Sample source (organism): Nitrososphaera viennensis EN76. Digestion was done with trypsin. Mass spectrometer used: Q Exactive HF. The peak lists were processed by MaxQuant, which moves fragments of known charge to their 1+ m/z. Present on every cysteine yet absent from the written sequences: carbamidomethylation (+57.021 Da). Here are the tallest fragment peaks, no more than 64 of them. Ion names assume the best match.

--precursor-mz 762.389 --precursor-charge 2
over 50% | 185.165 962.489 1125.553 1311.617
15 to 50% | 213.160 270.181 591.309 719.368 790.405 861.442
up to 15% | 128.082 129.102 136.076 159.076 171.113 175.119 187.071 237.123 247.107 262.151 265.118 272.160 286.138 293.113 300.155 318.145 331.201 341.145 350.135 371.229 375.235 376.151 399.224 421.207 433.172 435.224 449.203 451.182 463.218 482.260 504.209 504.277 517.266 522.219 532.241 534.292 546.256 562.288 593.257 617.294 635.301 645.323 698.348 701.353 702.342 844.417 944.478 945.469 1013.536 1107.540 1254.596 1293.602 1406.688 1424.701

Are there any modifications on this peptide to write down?
Nope.

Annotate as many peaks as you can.
175.12: y1, 262.15: y2, 375.24: y3, 504.28: y4, 591.31: y5, 719.37: y6, 790.41: y7, 861.44: y8, 962.49: y9, 1125.55: y10, 1254.60: y11, 1311.62: y12, 1424.70: y13, 213.16: b2, 270.18: b3, 399.22: b4, 562.29: b5, 701.35: y6-H2O, 702.34: y6-NH3, 844.42: y8-NH3, 944.48: y9-H2O, 945.47: y9-NH3, 1107.54: y10-H2O, 1293.60: y12-H2O, 1406.69: y13-H2O, 645.32: b6-H2O, 185.17: a2, 371.23: a4, 534.29: a5, 159.08: int GE-CO, 171.11: int IG, 187.07: int GE, 237.12: int YT-CO, 247.11: int YT-H2O, 265.12: int YT, 293.11: int EY, 300.16: int IGE, 350.14: int GEY, 451.18: int GEYT, 463.22: int IGEY, 136.08: imm. Y

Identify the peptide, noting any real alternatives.
VIGEYTAAQSEISR - 99%

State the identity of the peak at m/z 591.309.
You are looking at y5 at m/z 591.309, which corresponds to the last 5 residues (SEISR), charge 1+.

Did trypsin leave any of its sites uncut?
Zero.